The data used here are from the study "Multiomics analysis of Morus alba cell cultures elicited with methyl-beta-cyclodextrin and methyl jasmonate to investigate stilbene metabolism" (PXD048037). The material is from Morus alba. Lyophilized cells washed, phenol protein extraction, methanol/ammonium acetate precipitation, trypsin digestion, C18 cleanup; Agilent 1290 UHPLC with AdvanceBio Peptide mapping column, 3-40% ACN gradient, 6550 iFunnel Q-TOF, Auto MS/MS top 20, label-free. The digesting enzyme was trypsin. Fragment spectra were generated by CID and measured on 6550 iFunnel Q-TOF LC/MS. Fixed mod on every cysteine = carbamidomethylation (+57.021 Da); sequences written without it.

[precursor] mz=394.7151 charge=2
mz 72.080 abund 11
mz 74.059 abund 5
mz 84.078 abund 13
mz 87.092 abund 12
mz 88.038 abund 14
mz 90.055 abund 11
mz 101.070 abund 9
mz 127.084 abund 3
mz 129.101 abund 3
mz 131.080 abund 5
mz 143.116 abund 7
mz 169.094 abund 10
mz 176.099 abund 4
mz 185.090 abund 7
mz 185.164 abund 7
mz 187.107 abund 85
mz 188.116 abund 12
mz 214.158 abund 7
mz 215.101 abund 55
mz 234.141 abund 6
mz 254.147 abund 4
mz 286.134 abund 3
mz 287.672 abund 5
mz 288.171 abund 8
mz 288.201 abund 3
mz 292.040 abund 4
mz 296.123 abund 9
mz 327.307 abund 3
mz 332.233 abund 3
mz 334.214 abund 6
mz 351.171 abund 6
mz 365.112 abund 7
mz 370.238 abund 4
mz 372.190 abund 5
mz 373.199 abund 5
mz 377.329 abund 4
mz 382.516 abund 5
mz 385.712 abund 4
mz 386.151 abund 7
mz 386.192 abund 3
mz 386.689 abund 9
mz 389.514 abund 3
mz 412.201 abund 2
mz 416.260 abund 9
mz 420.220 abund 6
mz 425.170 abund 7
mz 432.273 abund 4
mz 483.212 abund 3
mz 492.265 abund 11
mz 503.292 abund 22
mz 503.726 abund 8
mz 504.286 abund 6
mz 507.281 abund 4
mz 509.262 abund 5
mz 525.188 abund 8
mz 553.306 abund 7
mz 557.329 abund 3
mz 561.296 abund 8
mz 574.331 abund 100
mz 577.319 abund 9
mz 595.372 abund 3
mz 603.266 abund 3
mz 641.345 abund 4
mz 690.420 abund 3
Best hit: DVASQIR
Match confidence: fair
Measured neutral mass: 787.416 Da
Annotated peaks:
imm V	72.080
a1	88.038
imm Q	101.070
a2	187.107
b2	215.101
b3	286.134
y5 2+	287.672
y2	288.201
precursor-H2O 2+	385.712
y3	416.260
b5-H2O	483.212
y4	503.292
y5	574.331